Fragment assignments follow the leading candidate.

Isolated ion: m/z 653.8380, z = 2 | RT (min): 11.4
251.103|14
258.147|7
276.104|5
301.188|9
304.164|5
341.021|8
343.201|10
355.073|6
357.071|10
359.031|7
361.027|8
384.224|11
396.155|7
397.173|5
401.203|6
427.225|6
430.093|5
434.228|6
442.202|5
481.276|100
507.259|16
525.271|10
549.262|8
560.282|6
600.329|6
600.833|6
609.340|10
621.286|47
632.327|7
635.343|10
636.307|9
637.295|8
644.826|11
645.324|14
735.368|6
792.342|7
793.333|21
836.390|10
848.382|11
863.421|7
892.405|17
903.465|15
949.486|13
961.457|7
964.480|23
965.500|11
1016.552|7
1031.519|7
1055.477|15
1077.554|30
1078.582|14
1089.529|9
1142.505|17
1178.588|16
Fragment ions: 735.368 [y6], 863.421 [y7 +Q], 964.480 [y8 +T], 1077.554 [y9 +I], 343.201 [b3 +TQI], 427.225 [b4-NH3], 644.826 [p-H2O(2+)], 645.324 [p-NH3(2+)]
Likeliest peptide: TQITQMAEEKK (probable, 90%)
Monoisotopic mass: 1305.6599 Da; Share of listed intensity explained: 16%; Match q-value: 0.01; Precursor neutral mass: 1305.661 Da

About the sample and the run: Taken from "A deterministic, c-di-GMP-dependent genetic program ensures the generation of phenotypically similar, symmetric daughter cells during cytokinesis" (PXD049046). Sample: Myxococcus xanthus. The sample: material: cells; treatment: biotin 100 µM and cephalexin 35 µg/ml; time: 4 h; medium: 1% CTT liquid medium; extract: streptavidin enrichment of biotinylated proteins, on-bead tryptic digest. Proteolysis: trypsin. Spectra from Orbitrap Exploris 480, fragmentation method HCD.